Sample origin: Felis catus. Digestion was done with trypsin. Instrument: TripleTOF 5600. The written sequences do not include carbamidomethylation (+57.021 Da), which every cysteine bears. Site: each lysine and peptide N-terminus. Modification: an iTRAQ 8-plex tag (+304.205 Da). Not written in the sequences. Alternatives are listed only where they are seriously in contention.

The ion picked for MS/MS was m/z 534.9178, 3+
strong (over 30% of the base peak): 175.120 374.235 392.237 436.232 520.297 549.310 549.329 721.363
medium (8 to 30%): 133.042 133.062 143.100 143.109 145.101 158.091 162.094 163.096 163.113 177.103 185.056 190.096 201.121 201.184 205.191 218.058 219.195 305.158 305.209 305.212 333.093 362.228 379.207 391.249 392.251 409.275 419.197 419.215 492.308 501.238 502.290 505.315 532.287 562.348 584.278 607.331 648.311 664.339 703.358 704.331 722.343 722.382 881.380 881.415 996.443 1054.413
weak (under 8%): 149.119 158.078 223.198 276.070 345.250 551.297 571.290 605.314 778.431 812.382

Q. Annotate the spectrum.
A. 175.120: y1 +R, 379.207: y3 +GF, 436.232: y4 +G, 549.310: y5 +L, 664.339: y6 +D, 721.363: y7 +G, 881.380: y8 +C, 392.251: b1 +S, 520.297: b2 +Q, 607.331: b3 +S, 158.091: y1-NH3, 305.158: y2-NH3, 419.197: y4-NH3, 532.287: y5-NH3, 703.358: y7-H2O, 704.331: y7-NH3, 502.290: b2-H2O, 492.308: a2, 218.058: internal CG, 133.042: C(cam) immonium, 305.212: whole tag

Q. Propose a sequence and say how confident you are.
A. {"SQSDCGDLGGFR": "99%"}

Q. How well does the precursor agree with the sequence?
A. Calculated m/z: 534.9210; error: -5.9 ppm.

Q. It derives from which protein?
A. RCSD domain containing 1 (RCSD1, A0ABI7WGC5), residues 218 to 229.